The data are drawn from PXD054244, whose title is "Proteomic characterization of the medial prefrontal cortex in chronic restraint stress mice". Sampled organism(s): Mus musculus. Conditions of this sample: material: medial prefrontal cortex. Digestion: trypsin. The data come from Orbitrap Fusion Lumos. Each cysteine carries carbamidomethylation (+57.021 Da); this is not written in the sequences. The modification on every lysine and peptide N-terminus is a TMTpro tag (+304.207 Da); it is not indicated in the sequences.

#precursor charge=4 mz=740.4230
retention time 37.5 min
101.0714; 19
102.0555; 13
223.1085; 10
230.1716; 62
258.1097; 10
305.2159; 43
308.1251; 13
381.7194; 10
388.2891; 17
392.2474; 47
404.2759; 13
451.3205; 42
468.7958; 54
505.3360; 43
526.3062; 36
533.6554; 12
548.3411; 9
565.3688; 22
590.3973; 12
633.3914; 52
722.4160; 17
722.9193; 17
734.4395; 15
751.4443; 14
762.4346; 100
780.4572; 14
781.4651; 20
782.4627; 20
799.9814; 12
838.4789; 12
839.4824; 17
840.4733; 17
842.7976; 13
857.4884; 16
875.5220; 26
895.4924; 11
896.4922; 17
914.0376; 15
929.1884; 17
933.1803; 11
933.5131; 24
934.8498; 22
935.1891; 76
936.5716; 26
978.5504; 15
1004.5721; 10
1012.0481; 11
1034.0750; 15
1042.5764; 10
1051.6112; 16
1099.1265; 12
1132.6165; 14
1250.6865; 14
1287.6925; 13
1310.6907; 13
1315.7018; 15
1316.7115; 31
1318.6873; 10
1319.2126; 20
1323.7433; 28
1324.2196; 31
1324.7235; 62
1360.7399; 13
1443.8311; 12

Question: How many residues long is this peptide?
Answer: Residue count: 17.

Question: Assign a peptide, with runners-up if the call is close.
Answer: SIQEIQELDKDDESLRK 99%

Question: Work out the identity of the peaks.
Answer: y1 +K 451.3205, y4++ +SLR 404.2759, y5 +E 936.5716, y5++ 468.7958, y6 +D 1051.6112, y6++ 526.3062, y8++ +KD 799.9814, y8+++ 533.6554, y9++ +D 857.4884, y10++ +L 914.0376, y11++ +E 978.5504, y12++ +Q 1042.5764, y13++ +I 1099.1265, b1 +S 392.2474, b2 +I 505.3360, b3 +Q 633.3914, b4 +E 762.4346, b5 +I 875.5220, b7 +QE 1132.6165, b9 +LD 1360.7399, b12++ +KDD 1012.0481, y2-NH3 590.3973, y12-NH3++ 1034.0750, a4 734.4395, int(QE) 258.1097, int(DK) 548.3411, immonium Q 101.0714, immonium E 102.0555, whole tag 305.2159

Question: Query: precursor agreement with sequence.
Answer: Using the theoretical m/z of 740.4196, one obtains an error of +4.7 ppm.

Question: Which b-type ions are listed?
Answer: b1, b2, b3, b4, b5, b7, b9 and b12.

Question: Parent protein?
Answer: Rho GDP-dissociation inhibitor 1 (Arhgdia, Q99PT1), residues 34 to 50.